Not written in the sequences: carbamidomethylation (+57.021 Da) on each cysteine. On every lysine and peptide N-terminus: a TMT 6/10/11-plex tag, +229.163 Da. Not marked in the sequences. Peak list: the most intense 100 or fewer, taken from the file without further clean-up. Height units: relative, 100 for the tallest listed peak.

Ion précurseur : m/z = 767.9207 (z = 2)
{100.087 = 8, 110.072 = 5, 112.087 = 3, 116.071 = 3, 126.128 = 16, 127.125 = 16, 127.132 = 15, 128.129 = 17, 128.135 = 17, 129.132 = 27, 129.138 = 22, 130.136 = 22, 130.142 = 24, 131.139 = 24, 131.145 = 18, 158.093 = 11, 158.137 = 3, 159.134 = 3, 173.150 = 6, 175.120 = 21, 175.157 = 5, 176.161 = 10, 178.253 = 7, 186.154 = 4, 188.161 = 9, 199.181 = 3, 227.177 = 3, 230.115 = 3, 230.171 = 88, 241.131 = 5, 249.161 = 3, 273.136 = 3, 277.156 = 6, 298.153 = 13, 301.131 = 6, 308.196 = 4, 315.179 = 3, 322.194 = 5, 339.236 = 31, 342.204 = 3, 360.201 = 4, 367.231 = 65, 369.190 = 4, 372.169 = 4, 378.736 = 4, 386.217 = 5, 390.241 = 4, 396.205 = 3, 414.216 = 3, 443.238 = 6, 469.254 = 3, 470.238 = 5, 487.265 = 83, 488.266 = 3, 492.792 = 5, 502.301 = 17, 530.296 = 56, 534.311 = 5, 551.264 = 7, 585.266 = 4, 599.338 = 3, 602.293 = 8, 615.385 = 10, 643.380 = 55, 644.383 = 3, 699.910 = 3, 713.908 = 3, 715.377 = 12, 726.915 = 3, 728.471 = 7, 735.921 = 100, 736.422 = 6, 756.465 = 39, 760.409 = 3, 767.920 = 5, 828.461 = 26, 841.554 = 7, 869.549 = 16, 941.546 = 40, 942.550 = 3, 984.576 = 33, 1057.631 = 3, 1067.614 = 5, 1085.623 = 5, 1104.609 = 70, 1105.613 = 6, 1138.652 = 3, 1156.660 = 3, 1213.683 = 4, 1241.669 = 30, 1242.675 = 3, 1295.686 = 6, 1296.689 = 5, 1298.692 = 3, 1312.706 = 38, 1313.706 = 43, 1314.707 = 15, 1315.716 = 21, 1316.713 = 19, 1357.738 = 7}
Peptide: HYIIIDTAGM[+15.9949]R
P(correct): 99%
Theoretical neutral mass: 1533.8176 Da
Error: +6.0 ppm
Intensity explained: 76%
Protein: GTPase Der (der, B8G2P9)
Protein's organism: Desulfitobacterium hafniense
Residues the ladder does not order: none
Peak annotations: 110.072 -> Imm-H | 112.087 -> Imm-R-NH3 | 126.128 -> tag reporter | 127.125 -> tag reporter | 127.132 -> tag reporter | 128.129 -> tag reporter | 128.135 -> tag reporter | 129.132 -> tag reporter | 129.138 -> tag reporter | 130.136 -> tag reporter | 130.142 -> tag reporter | 131.139 -> tag reporter | 131.145 -> tag reporter | 158.093 -> y1-NH3 | 175.120 -> y1 | 230.115 -> TAG internal | 230.171 -> tag ion | 315.179 -> y3-CH4SO | 339.236 -> a1 | 342.204 -> IID internal | 367.231 -> b1 | 386.217 -> y4-CH4SO | 390.241 -> YII internal | 487.265 -> y5-CH4SO | 488.266 -> y5-CH4SO 13C | 492.792 -> b6^2 | 502.301 -> a2 | 530.296 -> b2 | 534.311 -> b7-H2O^2 | 551.264 -> y5 | 602.293 -> y6-CH4SO | 615.385 -> a3 | 643.380 -> b3 | 644.383 -> b3 13C | 715.377 -> y7-CH4SO | 728.471 -> a4 | 735.921 -> precursor-CH4SO^2 | 736.422 -> precursor-CH4SO^2 13C | 756.465 -> b4 | 767.920 -> precursor^2 | 828.461 -> y8-CH4SO | 841.554 -> a5 | 869.549 -> b5 | 941.546 -> y9-CH4SO | 942.550 -> y9-CH4SO 13C | 984.576 -> b6 | 1057.631 -> a7 | 1067.614 -> b7-H2O | 1085.623 -> b7 | 1104.609 -> y10-CH4SO | 1105.613 -> y10-CH4SO 13C | 1138.652 -> b8-H2O | 1156.660 -> b8 | 1213.683 -> b9

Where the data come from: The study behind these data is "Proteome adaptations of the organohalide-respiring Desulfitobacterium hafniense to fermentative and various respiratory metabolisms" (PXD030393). Sample: Desulfitobacterium hafniense DCB-2. Recorded for this sample: strain: DCB-2; material: cells; extract: OFF-Gel peptide fraction; fraction: 09. Digested with trypsin. Measured on Orbitrap Fusion Lumos (HCD).